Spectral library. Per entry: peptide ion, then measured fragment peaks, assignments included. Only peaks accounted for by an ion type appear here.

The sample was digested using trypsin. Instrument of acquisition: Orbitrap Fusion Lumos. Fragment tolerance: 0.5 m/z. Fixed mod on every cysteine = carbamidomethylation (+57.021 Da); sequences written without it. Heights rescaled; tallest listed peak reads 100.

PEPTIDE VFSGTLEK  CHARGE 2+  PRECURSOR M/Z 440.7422
219.19 28 a2
247.18 7 b2
258.20 4 y2-H2O
276.19 6 y2
389.29 5 y3
431.70 3 prec-H2O^2
490.32 4 y4
547.37 11 y5
616.34 8 y6-H2O
634.35 100 y6
763.43 13 y7-H2O
781.44 53 y7
Confidence in the match: 99%

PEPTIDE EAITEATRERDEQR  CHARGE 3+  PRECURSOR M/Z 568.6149
201.12 4 b2
303.24 10 y2
352.27 3 y5^2
432.28 5 y3
502.24 9 y12^3
525.89 15 y13^3
529.35 3 y4-H2O
547.35 6 y4
562.91 100 prec-H2O^3
580.98 5 y9^2
637.00 25 b11^2
645.58 3 y10^2
696.11 16 y11^2
701.69 28 b12^2
752.63 13 y12^2
765.58 9 b13^2
1001.53 3 b9
Confidence in the match: 99%

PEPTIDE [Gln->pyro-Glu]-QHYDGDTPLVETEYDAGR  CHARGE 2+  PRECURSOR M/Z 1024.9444
221.13 6 a2
249.11 21 b2
303.24 10 y3
412.17 11 b3
418.21 3 y4
527.23 20 b4
581.34 7 y5
584.27 8 b5
681.28 4 b6-H2O
699.27 30 b6
710.38 5 y6
772.41 3 a7
782.33 20 b7-H2O
800.29 16 b7
811.45 17 y7
879.46 4 b8-H2O
897.36 3 b8
922.50 4 y8-H2O
940.43 29 y8
982.56 3 a9
992.47 3 b9-H2O
1010.57 6 b9
1039.54 21 y9
1091.52 3 b10-H2O
1109.65 4 b10
1152.68 9 y10
1231.72 6 y11-H2O
1249.73 100 y11
1332.81 3 y12-H2O
1350.75 31 y12
1465.84 11 y13
1504.80 4 y14-H2O
1522.80 18 y14
1637.83 19 y15
1800.95 10 y16
Confidence in the match: 99%

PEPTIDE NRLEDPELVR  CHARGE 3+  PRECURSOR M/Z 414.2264
175.11 10 y1
254.21 16 b2-NH3
271.25 8 b2
274.18 12 y2
298.26 12 y5-H2O^2
307.31 31 y5^2
367.37 8 b3-NH3
369.21 11 y3-H2O
387.27 37 y3
388.45 9 y3 M+1
498.31 23 y4-H2O
513.30 23 b4
516.37 41 y4
610.36 17 b5-H2O
613.42 36 y5
628.33 100 b5
725.48 10 b6
854.49 9 b7
Confidence in the match: 99%